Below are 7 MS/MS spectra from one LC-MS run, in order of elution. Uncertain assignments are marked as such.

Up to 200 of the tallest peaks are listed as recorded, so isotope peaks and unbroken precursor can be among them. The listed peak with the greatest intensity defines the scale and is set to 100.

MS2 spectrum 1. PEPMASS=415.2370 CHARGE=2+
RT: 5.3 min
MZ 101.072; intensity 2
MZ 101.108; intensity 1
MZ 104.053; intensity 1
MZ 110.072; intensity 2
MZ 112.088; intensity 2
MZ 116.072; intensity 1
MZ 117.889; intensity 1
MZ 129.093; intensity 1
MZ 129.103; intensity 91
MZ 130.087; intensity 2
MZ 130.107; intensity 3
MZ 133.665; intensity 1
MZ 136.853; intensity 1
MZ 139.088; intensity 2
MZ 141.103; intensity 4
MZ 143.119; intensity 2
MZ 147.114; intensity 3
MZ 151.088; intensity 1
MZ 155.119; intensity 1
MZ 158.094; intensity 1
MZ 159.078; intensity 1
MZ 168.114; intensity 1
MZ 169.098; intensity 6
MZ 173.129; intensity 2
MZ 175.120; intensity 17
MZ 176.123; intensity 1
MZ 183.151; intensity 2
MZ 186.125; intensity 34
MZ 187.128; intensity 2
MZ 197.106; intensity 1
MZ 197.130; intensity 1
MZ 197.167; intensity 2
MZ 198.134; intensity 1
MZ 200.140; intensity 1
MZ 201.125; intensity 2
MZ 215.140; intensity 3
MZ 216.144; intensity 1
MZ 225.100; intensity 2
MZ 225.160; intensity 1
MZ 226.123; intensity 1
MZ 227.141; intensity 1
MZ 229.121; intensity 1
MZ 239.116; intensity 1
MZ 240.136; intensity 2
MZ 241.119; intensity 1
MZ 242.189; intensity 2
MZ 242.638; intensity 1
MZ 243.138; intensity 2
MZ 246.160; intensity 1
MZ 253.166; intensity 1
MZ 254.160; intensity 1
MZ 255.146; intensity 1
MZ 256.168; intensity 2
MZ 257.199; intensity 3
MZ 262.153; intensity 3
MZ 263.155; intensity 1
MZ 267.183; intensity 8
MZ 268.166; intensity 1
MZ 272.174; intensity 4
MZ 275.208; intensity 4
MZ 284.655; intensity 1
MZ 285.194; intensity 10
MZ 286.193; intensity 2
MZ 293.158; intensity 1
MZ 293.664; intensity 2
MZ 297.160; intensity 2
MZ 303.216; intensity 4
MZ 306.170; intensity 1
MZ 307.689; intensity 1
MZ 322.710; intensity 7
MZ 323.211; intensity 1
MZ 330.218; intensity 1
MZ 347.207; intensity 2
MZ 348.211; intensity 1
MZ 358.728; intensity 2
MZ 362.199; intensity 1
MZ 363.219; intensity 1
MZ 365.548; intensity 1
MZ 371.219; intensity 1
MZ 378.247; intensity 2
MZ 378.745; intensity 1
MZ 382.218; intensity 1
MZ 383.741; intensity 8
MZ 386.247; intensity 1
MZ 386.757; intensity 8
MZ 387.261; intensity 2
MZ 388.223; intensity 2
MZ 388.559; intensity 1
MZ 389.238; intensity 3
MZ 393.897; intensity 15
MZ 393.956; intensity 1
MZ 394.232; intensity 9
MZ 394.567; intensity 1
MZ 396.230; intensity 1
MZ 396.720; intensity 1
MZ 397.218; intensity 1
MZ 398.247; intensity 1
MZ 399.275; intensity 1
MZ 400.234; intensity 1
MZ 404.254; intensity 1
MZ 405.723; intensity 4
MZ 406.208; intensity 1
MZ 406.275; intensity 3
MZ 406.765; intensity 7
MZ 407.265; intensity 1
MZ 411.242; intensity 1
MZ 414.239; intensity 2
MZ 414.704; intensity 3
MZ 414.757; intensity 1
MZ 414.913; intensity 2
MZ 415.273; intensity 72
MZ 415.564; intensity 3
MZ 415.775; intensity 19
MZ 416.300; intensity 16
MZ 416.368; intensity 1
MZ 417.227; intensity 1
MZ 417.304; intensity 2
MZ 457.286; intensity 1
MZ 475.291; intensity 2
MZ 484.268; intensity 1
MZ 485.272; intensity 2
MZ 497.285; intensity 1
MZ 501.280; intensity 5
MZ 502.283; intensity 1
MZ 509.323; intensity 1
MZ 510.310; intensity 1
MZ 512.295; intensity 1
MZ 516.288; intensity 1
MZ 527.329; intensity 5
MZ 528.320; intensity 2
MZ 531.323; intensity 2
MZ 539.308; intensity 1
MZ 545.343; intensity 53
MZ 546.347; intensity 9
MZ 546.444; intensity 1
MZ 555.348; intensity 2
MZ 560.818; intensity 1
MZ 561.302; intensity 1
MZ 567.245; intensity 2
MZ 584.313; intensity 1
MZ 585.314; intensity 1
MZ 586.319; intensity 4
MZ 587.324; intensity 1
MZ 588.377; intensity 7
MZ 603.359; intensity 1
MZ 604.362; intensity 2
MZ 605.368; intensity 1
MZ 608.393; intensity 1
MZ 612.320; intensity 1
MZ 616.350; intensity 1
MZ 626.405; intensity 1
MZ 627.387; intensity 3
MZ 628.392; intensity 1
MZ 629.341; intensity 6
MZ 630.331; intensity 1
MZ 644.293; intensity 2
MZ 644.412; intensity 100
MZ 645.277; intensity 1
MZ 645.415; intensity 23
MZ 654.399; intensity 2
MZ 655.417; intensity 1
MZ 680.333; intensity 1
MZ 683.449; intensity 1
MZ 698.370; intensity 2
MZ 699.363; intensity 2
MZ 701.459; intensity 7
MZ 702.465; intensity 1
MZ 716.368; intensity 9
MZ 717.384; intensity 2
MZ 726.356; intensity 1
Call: LSQTQPR, 85%; or anything else, 15%
Cleavages seen: 6 of 6
Fragment matches: imm Q 101.07 | imm R-NH3 112.09 | y1-NH3 158.09 | a2 173.13 | y1 175.12 | y1 13C 176.12 | b2 201.13 | y2-NH3 255.15 | y2 272.17 | y5-H2O++ 306.17 | y3 400.23 | y4 501.28 | y4 13C 502.28 | y5-NH3 612.32 | y5 629.34 | y6-H2O 698.37 | y6 716.37

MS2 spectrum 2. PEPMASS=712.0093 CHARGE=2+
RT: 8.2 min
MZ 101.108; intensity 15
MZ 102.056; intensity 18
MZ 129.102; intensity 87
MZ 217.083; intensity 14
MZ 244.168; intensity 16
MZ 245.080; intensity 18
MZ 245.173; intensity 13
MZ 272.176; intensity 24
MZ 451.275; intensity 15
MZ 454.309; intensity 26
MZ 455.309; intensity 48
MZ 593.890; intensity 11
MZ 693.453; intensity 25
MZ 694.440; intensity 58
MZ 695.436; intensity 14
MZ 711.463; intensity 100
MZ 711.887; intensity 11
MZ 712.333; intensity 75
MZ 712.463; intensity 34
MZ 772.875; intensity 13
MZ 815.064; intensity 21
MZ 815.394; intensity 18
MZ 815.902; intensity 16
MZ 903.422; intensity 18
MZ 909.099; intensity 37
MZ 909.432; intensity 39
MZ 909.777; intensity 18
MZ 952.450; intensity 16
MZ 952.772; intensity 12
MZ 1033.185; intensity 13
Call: no peptide assigned

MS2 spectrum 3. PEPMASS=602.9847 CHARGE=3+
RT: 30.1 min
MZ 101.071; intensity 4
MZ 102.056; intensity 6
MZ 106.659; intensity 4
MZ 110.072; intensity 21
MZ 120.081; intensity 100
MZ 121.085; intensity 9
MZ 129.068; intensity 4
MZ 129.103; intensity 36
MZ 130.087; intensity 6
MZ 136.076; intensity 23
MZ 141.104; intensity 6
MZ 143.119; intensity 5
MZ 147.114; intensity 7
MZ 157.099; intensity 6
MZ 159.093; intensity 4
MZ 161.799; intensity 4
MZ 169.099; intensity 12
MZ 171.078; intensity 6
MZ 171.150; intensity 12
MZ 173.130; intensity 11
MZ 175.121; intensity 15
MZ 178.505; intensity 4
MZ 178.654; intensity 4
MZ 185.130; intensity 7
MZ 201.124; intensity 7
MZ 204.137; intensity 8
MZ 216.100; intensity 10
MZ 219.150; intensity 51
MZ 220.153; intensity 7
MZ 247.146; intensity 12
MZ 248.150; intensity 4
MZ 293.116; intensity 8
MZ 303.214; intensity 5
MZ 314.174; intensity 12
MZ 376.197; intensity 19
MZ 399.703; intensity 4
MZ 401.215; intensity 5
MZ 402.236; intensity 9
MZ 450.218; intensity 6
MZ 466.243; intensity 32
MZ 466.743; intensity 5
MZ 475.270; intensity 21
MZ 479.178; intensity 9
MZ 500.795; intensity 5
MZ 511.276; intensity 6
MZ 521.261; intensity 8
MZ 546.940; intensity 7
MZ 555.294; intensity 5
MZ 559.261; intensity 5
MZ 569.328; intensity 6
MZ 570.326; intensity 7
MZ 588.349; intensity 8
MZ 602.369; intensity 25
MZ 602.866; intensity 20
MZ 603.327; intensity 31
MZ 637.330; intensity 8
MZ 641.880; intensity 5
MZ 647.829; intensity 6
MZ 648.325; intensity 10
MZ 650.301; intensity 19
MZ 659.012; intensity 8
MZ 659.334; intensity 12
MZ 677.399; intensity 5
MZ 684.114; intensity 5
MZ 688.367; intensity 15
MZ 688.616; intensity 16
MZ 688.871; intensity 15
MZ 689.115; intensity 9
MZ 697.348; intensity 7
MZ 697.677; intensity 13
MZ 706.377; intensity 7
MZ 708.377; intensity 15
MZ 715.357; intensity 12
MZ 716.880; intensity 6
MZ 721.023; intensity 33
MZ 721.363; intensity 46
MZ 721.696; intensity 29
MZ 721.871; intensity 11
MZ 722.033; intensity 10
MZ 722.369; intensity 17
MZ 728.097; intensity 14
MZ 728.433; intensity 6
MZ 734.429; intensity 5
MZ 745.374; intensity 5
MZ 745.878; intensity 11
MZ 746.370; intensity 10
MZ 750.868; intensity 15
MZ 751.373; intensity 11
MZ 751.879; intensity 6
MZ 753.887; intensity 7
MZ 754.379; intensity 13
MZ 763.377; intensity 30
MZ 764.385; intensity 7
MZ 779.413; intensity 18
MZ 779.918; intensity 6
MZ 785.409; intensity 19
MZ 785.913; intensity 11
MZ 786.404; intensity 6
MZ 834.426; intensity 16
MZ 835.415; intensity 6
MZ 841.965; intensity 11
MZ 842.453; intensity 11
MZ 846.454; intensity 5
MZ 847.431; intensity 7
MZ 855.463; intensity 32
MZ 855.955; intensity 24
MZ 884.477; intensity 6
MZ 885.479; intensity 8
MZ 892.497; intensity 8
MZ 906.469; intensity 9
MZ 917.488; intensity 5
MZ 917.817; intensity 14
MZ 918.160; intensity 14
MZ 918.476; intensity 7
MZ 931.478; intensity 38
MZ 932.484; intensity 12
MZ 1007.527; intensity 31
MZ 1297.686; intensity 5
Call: YSQALAEIPALEADSTK, 90%
Cleavages seen: 6 of 16
Fragment matches: imm Q 101.07 | imm E 102.06 | y1-H2O 129.10 | y1-NH3 130.09 | imm Y 136.08 | y1 147.11 | y3-H2O++ 159.09 | y4 450.22 | y9++ 466.24 | y9++ 13C 466.74 | y5 521.26 | y6 650.30 | y14-NH3++ 706.38 | y7-H2O 745.37 | y7-NH3 746.37 | y8 834.43 | y9 931.48 | y9 13C 932.48

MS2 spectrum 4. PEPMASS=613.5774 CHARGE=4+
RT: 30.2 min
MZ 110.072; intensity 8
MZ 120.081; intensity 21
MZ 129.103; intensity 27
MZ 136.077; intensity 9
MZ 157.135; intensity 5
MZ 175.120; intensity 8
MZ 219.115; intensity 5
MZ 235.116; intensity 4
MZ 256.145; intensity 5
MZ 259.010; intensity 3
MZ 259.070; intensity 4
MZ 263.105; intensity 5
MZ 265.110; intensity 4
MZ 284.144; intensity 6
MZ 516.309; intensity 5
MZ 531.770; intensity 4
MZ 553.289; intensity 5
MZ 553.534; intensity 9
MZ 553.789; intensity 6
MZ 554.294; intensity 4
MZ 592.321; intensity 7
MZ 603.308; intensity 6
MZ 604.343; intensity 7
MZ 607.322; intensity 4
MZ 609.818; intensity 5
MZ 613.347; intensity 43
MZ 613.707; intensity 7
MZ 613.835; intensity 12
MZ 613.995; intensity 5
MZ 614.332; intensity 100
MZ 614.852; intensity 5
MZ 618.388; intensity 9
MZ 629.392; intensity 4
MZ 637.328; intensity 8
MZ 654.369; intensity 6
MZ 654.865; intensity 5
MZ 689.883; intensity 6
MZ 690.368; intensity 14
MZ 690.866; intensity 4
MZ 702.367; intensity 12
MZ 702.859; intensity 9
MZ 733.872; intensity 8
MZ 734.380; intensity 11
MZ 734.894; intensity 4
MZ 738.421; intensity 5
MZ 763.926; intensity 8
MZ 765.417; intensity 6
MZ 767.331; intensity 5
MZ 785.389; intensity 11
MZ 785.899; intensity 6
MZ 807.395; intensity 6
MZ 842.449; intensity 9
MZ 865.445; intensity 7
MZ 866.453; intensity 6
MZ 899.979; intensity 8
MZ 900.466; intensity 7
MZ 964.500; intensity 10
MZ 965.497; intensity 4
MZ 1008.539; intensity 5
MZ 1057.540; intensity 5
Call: unidentified

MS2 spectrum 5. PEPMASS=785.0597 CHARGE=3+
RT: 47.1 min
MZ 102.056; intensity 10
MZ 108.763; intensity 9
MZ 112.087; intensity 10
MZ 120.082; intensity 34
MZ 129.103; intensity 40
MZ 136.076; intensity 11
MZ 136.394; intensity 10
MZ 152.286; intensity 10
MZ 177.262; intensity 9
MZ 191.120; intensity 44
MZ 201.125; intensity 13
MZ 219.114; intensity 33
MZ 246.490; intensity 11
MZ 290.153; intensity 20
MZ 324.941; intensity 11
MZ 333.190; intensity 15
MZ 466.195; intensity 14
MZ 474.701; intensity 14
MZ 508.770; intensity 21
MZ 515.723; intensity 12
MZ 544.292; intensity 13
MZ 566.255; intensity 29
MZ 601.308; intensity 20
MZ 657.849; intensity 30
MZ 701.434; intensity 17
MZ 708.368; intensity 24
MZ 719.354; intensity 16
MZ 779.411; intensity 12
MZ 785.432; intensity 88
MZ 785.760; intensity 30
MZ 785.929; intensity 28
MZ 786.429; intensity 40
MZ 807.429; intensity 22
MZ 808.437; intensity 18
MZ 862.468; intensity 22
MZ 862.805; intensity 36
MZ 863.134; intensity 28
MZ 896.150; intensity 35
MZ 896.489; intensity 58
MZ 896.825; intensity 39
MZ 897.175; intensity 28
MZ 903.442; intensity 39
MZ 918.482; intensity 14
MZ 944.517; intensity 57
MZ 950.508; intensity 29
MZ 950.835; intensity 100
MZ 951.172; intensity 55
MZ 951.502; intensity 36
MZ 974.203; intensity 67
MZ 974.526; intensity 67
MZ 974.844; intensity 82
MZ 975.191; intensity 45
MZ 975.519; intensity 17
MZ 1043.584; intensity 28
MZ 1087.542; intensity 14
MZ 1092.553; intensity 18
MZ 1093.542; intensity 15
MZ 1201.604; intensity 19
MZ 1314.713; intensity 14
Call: none found

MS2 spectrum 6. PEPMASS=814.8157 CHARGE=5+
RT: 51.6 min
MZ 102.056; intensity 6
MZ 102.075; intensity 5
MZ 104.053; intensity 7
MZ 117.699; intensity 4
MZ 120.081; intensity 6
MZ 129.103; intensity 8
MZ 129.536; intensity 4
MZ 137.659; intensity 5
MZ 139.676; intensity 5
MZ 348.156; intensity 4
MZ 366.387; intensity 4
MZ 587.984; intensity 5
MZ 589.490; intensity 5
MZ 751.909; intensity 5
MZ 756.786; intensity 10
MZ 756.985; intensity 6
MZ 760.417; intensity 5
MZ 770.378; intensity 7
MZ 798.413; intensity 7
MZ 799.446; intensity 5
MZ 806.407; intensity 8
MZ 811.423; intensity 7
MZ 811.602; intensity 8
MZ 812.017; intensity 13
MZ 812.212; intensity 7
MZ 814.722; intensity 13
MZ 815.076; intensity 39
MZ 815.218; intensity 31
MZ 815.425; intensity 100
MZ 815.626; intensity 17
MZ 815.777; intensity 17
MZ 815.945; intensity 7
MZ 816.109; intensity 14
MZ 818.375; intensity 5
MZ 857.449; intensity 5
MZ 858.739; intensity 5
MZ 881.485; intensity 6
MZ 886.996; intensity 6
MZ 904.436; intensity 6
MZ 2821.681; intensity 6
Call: no reliable match

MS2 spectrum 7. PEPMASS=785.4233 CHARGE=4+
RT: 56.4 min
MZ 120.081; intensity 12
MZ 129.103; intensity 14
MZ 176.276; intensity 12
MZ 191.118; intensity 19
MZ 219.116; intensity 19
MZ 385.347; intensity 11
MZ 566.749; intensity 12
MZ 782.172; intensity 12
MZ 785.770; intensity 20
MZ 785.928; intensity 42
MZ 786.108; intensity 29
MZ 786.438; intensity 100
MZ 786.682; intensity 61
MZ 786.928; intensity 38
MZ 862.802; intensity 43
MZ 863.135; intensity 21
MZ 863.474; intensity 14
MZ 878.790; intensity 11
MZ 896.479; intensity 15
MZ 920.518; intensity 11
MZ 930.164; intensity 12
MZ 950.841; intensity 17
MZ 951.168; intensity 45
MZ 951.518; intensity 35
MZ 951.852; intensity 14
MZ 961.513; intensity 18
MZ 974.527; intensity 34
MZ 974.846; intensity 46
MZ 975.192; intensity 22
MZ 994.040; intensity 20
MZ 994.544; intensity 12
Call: not identified

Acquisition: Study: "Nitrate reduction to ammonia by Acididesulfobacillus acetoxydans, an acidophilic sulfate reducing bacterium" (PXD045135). Derived from Acididesulfobacillus acetoxydans. Recorded for this sample: strain: DSM 29876; material: cells; medium: anoxic basal medium with glycerol and yeast extract; time: mid-exponential phase; treatment: sulfate as electron acceptor (20 mM sulfate). Proteolysis was carried out with trypsin. How were the spectra acquired? On Orbitrap Exploris 480, using HCD.